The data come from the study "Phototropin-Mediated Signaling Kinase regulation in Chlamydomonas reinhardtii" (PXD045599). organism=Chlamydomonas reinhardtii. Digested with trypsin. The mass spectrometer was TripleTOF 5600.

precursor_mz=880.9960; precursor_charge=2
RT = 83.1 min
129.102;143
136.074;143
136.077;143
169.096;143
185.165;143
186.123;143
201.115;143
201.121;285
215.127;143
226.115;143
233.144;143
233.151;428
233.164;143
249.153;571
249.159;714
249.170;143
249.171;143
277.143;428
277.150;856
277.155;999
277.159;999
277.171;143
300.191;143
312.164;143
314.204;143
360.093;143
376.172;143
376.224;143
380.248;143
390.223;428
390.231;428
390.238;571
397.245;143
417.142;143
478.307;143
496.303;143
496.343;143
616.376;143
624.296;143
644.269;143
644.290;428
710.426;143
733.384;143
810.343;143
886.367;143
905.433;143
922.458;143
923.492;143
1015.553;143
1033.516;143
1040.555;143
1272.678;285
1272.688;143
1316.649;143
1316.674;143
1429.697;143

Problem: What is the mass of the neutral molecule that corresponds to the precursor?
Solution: 1759.977 Da, i.e. (m/z − 1.00728) × 2.

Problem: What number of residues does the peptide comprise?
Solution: The peptide is 16 residues long.

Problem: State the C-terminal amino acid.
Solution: The residue is leucine or isoleucine (L/I).

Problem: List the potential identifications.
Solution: IYIVDEDGKPVSIVTL - 99%

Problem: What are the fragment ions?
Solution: 136.077 = imm(Y) | 233.151 = y2 | 249.159 = a2 | 277.155 = b2 | 300.191 = int(VSI) | 314.204 = y3-H2O | 376.224 = int(YIV) | 390.238 = b3 | 397.245 = int(PVSI) | 733.384 = b6 | 905.433 = b8 | 1033.516 = b9 | 1272.678 = y12 | 1316.674 = b12

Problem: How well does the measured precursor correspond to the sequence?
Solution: Referenced to the computed m/z of 880.9877, the error is +9.5 ppm.